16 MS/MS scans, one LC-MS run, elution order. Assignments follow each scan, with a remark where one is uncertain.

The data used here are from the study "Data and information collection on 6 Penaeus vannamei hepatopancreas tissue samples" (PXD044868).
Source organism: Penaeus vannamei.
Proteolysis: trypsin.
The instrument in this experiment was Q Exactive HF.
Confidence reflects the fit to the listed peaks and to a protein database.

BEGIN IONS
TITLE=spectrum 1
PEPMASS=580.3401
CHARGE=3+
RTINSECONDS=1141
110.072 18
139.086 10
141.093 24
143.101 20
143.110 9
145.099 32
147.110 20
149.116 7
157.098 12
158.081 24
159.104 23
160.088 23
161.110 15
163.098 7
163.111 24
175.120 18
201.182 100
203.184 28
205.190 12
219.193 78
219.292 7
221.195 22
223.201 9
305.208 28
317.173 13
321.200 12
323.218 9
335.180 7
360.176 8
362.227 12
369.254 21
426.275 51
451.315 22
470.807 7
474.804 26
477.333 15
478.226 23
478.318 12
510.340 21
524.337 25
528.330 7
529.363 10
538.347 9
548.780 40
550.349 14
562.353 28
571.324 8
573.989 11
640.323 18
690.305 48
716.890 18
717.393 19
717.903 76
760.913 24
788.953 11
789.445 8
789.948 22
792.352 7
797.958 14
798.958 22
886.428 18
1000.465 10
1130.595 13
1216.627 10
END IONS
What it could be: {"[iTRAQ8plex]-GYDK[iTRAQ8plex]ESK[iTRAQ8plex]": "possible"}
Peak assignments: 305.208 [whole tag], 362.227 [b1+], 451.315 [y1+], 538.347 [y2+], 550.349 [y4++], 640.323 [b3+]

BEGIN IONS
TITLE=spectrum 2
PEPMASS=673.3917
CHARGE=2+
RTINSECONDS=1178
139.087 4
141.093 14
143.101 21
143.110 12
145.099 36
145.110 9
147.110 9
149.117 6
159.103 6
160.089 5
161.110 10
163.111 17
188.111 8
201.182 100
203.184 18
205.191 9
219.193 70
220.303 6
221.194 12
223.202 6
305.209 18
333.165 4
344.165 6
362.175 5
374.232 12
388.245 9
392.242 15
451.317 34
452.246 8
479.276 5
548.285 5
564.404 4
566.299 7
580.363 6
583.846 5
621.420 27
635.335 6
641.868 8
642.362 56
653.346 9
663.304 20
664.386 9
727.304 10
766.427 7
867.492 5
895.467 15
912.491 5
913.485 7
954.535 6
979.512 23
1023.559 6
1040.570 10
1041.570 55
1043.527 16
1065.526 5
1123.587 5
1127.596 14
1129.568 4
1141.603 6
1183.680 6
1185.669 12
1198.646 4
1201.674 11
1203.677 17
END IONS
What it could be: {"[iTRAQ8plex]-SSSSLEK[iTRAQ8plex]": "likely"}
Peak assignments: 392.242 [b1+], 451.317 [y1+], 479.276 [b2+], 566.299 [b3+], 580.363 [y2+], 635.335 [b4-H2O+], 653.346 [b4+], 664.386 [precursor-H2O++], 766.427 [b5+], 867.492 [y5+], 895.467 [b6+], 954.535 [y6+]

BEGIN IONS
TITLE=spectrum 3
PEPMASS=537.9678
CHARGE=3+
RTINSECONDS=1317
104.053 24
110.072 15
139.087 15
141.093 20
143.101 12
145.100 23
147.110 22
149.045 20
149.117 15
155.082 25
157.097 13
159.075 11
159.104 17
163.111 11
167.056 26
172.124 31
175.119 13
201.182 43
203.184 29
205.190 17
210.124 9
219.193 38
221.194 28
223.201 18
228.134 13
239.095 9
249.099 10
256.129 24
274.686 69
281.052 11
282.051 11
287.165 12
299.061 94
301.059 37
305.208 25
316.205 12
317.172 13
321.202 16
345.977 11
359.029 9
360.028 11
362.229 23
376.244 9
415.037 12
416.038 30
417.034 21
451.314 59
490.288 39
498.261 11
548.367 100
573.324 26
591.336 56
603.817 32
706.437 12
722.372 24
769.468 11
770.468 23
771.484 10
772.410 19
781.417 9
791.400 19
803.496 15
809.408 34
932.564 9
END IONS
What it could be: {"[iTRAQ8plex]-GQTMSPGTPK[iTRAQ8plex]": "confident"}
Peak assignments: 104.053 [immonium M], 256.129 [PGT internal], 274.686 [y2++], 305.208 [whole tag], 316.205 [y3-H2O++], 362.229 [b1+], 451.314 [y1+], 490.288 [b2+], 548.367 [y2+], 573.324 [b3-H2O+], 591.336 [b3+], 706.437 [y4+], 722.372 [b4+], 781.417 [a5+], 791.400 [b5-H2O+], 803.496 [y5+], 809.408 [b5+]

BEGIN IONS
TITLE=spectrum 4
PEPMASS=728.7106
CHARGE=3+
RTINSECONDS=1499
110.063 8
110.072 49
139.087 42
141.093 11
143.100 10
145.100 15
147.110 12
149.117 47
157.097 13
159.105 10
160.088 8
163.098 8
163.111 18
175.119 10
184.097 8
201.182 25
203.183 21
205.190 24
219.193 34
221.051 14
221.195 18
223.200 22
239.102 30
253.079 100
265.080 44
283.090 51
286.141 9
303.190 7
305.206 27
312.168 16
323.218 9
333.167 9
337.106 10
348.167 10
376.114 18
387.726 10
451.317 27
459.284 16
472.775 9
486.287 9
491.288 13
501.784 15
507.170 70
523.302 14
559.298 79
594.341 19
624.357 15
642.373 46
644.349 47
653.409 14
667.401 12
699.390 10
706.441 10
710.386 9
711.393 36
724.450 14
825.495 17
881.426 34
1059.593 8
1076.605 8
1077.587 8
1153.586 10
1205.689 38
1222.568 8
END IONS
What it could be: {"[iTRAQ8plex]-WSTSDPDQHTATTK[iTRAQ8plex] selected as M+1": "probable"}
Peak assignments: 110.072 [immonium H], 451.317 [y1+], 472.775 [y6-H2O++], 491.288 [b1+], 653.409 [y3+], 706.441 [y4-H2O+], 724.450 [y4+], 825.495 [y5+], 881.426 [b5+]

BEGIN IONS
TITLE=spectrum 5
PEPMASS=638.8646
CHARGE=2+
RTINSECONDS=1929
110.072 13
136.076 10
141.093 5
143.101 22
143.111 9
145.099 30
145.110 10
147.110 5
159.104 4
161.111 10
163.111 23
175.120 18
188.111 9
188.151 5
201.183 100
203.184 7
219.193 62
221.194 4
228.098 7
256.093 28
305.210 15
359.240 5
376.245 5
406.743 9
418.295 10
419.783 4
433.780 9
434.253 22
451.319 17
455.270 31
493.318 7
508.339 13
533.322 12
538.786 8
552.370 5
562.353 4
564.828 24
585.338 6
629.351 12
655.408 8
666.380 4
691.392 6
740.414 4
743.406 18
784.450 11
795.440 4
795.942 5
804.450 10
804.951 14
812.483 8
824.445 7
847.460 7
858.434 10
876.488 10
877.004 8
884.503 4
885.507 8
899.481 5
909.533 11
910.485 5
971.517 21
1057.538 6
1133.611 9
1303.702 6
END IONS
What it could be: {"[iTRAQ8plex]-LDGTPELAR selected as M+1": "likely"}
Peak assignments: 175.120 [y1+], 359.240 [y3+], 418.295 [b1+], 533.322 [b2+], 562.353 [a3+], 585.338 [y5+], 629.351 [precursor-H2O++], 691.392 [b4+], 743.406 [y7+], 858.434 [y8+], 899.481 [b6-H2O+]

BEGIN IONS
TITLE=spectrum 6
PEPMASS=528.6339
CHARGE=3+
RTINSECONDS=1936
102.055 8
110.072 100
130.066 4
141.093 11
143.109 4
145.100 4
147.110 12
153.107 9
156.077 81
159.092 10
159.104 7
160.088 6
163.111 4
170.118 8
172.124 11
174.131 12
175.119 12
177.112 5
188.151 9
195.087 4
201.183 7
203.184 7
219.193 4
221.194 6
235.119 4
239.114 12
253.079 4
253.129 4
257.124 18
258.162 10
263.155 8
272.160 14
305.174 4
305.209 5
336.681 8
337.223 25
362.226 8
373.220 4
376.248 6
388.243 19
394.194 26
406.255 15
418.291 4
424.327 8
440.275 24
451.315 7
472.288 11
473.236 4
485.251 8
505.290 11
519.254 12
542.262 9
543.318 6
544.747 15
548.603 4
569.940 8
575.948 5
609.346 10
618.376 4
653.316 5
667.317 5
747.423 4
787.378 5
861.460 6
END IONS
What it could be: {"[iTRAQ8plex]-AEIENLHVTPR selected as M+1": "probable"}
Peak assignments: 102.055 [immonium E], 110.072 [immonium H], 175.119 [y1+], 305.174 [y5++], 373.220 [y3+], 376.248 [b1+], 472.288 [y4+], 505.290 [b2+], 609.346 [y5+], 618.376 [b3+], 747.423 [b4+], 861.460 [b5+]

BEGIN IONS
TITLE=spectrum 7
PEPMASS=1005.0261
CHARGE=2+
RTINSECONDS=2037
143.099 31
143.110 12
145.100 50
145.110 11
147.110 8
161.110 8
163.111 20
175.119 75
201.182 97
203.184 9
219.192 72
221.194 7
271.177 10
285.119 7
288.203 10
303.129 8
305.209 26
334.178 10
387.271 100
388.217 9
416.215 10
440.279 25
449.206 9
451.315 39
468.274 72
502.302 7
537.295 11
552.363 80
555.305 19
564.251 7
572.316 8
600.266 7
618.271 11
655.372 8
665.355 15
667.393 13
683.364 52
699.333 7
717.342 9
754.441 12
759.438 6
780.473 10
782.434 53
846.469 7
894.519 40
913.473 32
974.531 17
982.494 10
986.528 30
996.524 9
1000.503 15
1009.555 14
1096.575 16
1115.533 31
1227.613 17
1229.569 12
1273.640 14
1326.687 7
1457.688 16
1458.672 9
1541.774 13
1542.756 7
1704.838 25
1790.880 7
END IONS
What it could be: {"[iTRAQ8plex]-YSQVMSN[Deamidated]NLDTK[iTRAQ8plex]": "confident"}
Peak assignments: 305.209 [whole tag], 440.279 [a1+], 451.315 [y1+], 468.274 [b1+], 537.295 [b2-H2O+], 552.363 [y2+], 555.305 [b2+], 655.372 [a3+], 665.355 [b3-H2O+], 667.393 [y3+], 683.364 [b3+], 754.441 [a4+], 780.473 [y4+], 782.434 [b4+], 894.519 [y5+], 913.473 [b5+], 982.494 [b6-H2O+], 1000.503 [b6+], 1096.575 [y7+], 1115.533 [b7+], 1227.613 [y8+], 1229.569 [b8+], 1326.687 [y9+], 1457.688 [b10+], 1541.774 [y11+]

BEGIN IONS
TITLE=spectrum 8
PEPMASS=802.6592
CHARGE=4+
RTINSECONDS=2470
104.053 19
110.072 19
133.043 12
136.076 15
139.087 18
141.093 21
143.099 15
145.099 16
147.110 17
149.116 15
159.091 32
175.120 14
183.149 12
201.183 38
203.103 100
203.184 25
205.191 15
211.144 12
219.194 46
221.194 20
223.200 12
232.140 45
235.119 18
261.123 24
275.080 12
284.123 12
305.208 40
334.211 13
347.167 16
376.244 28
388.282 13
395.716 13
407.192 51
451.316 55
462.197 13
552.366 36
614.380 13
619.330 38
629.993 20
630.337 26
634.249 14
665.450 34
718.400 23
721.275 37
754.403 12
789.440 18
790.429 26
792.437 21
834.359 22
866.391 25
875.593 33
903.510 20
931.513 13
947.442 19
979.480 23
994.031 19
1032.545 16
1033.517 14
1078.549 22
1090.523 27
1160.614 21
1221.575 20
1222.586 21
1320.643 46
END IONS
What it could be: {"[iTRAQ8plex]-AQDVAEDGMPHK[iTRAQ8plex]PYILLSGDDDGR": "confident"}
Peak assignments: 104.053 [immonium M], 110.072 [immonium H], 136.076 [immonium Y], 175.120 [y1+], 232.140 [y2+], 347.167 [y3+], 376.244 [b1+], 462.197 [y4+], 619.330 [b3+], 629.993 [b12+++], 634.249 [y6+], 718.400 [b4+], 721.275 [y7+], 754.403 [b15+++], 789.440 [b5+], 834.359 [y8+], 947.442 [y9+], 994.031 [y15++], 1033.517 [b7+], 1090.523 [b8+], 1221.575 [b9+], 1222.586 [b9+ iso1], 1320.643 [y12+]

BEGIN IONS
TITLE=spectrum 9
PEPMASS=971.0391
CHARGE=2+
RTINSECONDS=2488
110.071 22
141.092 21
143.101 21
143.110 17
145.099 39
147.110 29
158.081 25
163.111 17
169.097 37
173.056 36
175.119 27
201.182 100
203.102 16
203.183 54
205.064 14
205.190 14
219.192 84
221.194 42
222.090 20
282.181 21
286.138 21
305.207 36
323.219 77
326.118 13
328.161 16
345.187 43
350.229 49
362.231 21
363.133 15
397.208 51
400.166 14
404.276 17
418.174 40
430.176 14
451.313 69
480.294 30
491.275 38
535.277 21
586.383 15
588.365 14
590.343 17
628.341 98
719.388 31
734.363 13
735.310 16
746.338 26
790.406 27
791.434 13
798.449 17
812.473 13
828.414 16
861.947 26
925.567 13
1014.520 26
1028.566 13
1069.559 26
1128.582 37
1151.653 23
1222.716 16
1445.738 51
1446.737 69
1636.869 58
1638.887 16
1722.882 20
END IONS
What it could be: {"[iTRAQ8plex]-GEVEAPELPEIK[iTRAQ8plex] plus a sodium ion in place of a proton (+21.982 Da), site not determined": "possible"}
Peak assignments: 362.231 [b1+], 451.313 [y1+], 491.275 [b2+], 590.343 [b3+], 719.388 [b4+], 812.473 [y4+], 925.567 [y5+], 1151.653 [y7+], 1222.716 [y8+]

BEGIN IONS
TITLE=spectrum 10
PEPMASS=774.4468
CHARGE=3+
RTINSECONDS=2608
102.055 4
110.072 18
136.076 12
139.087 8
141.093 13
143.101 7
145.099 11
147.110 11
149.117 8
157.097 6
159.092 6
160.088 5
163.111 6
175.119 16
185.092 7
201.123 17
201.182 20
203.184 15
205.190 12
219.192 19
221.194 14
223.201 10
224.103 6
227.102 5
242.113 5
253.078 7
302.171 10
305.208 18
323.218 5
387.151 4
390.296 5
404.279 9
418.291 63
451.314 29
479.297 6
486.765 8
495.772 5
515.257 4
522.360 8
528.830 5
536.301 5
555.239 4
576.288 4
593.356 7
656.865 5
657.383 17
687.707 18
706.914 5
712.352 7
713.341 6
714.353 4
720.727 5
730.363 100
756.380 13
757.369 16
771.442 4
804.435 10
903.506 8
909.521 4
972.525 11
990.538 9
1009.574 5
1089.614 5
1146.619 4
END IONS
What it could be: {"[iTRAQ8plex]-K[iTRAQ8plex]GYVEQVEESLK[iTRAQ8plex]": "likely"}
Peak assignments: 102.055 [immonium E], 136.076 [immonium Y], 305.208 [whole tag], 451.314 [y1+], 479.297 [b3++], 528.830 [b4++], 593.356 [b5++], 657.383 [b6++], 706.914 [b7++], 771.442 [b8++], 909.521 [y5+]

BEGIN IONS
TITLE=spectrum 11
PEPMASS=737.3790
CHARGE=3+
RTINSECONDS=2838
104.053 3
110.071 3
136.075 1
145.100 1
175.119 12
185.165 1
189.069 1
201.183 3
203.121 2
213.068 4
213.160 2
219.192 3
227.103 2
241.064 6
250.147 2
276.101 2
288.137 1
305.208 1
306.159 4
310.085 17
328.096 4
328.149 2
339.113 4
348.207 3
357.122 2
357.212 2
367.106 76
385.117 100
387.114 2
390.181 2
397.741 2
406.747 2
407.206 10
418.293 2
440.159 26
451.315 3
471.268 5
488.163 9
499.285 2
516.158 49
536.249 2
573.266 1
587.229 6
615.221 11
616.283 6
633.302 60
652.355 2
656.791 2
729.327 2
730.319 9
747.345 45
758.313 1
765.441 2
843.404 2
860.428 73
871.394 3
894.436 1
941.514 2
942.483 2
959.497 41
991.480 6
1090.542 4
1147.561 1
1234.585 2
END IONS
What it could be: {"[iTRAQ8plex]-GHITVEFMPTFEDQVR": "possible"}
Peak assignments: 104.053 [immonium M], 110.071 [immonium H], 175.119 [y1+], 250.147 [b2++], 348.207 [b4-H2O++], 357.212 [b4++], 397.741 [b5-H2O++], 406.747 [b5++], 471.268 [b6++], 499.285 [b2+], 894.436 [y7+], 941.514 [b6+], 991.480 [y8+]

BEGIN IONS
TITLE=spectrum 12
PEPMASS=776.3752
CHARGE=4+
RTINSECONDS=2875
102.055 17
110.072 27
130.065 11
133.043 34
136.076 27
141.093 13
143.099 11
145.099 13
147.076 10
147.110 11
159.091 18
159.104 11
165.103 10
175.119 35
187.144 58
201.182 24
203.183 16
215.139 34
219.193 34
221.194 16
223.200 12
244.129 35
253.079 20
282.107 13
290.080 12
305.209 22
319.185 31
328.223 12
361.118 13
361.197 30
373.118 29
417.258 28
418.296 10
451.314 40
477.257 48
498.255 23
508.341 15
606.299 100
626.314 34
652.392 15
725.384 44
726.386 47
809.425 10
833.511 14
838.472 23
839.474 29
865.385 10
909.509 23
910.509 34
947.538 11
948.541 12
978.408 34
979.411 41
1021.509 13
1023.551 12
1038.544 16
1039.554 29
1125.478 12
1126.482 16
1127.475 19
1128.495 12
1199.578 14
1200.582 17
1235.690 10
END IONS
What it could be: {"TILAVGGWNEGSEDYSNMVMDPEK[iTRAQ8plex]R": "possible"}
Peak assignments: 102.055 [immonium E], 136.076 [immonium Y], 159.091 [immonium W], 175.119 [y1+], 187.144 [a2+], 215.139 [b2+], 328.223 [b3+], 417.258 [y4++], 833.511 [y4+], 948.541 [y5+]

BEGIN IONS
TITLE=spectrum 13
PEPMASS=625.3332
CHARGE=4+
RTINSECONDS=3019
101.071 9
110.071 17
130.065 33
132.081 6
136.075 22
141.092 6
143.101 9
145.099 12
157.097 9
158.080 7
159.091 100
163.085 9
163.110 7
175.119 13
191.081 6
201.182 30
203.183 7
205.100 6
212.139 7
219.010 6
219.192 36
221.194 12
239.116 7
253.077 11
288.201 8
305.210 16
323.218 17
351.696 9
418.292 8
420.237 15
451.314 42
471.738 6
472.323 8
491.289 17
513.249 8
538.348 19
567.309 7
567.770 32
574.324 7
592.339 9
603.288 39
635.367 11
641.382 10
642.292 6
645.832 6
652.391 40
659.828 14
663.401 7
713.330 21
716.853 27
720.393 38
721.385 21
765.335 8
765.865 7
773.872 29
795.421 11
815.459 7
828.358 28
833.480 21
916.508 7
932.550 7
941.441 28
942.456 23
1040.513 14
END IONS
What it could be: {"[iTRAQ8plex]-DFLDSHDALNNWLNSK[iTRAQ8plex] selected as M+1": "confident"}
Peak assignments: 110.071 [immonium H], 159.091 [immonium W], 305.210 [whole tag], 420.237 [b1+], 451.314 [y1+], 538.348 [y2+], 567.309 [b2+], 567.770 [b7++], 603.288 [b8++], 635.367 [y3-NH3+], 652.391 [y3+], 659.828 [b9++], 716.853 [b10++], 773.872 [b11++], 795.421 [b4+]

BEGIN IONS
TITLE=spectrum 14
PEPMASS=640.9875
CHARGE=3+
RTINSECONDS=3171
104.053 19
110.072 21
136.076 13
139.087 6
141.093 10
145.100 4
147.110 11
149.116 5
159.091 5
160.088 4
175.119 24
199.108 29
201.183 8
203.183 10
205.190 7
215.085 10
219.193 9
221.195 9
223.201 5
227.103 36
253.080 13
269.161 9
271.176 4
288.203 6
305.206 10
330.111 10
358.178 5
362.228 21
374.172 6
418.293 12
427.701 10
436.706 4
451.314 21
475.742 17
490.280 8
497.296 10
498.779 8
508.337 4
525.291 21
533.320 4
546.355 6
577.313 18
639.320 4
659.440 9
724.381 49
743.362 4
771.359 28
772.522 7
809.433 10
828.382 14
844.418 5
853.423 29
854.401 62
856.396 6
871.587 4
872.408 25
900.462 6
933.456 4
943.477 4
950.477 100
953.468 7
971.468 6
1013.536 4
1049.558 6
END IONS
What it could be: {"[iTRAQ8plex]-GYDMTVPEFSAMIR": "confident"}
Peak assignments: 104.053 [immonium M], 136.076 [immonium Y], 175.119 [y1+], 199.108 [PE-CO internal], 227.103 [PE internal], 271.176 [y2-NH3+], 288.203 [y2+], 374.172 [PEF internal], 475.742 [y8++], 490.280 [y4+], 577.313 [y5+], 724.381 [y6+], 771.359 [b4+], 844.418 [a5+], 853.423 [y7+], 854.401 [b5-H2O+], 872.408 [b5+], 933.456 [y8-NH3+], 950.477 [y8+], 953.468 [b6-H2O+]

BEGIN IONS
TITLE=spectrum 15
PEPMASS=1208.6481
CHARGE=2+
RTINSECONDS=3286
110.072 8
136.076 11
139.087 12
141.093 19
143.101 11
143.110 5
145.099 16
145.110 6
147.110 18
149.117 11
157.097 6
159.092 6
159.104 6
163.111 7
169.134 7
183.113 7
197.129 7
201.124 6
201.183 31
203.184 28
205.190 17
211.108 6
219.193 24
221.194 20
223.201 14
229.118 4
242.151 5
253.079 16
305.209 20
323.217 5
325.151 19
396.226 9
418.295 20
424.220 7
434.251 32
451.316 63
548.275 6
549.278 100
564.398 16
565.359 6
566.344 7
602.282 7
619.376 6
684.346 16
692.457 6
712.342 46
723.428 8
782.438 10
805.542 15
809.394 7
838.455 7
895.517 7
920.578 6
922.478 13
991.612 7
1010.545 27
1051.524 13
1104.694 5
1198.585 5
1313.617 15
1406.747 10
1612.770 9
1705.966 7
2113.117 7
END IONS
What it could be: {"[iTRAQ8plex]-LSNYLDPVEELSWDK[iTRAQ8plex]": "confident"}
Peak assignments: 136.076 [immonium Y], 159.092 [immonium W], 418.295 [b1+], 451.316 [y1+], 566.344 [y2+], 619.376 [b3+], 782.438 [b4+], 895.517 [b5+], 1010.545 [b6+], 1406.747 [y9+]

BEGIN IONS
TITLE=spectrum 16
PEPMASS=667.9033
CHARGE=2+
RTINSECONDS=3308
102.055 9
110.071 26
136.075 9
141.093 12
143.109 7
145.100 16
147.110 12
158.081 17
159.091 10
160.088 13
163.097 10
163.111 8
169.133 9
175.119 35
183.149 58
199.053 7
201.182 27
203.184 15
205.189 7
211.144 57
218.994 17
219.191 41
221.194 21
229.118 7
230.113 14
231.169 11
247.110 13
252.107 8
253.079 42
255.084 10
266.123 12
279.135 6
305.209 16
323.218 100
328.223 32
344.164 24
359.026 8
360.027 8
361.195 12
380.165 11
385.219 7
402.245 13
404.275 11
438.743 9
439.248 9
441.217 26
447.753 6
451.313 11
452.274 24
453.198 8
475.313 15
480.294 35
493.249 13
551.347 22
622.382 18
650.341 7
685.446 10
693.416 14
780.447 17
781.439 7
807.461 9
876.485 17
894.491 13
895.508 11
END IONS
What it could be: {"[iTRAQ8plex]-FVAANSLPLV": "probable"}
Peak assignments: 231.169 [y2+], 305.209 [whole tag], 328.223 [y3+], 452.274 [b1+], 551.347 [b2+], 622.382 [b3+], 693.416 [b4+], 807.461 [b5+], 876.485 [b6-H2O+], 894.491 [b6+]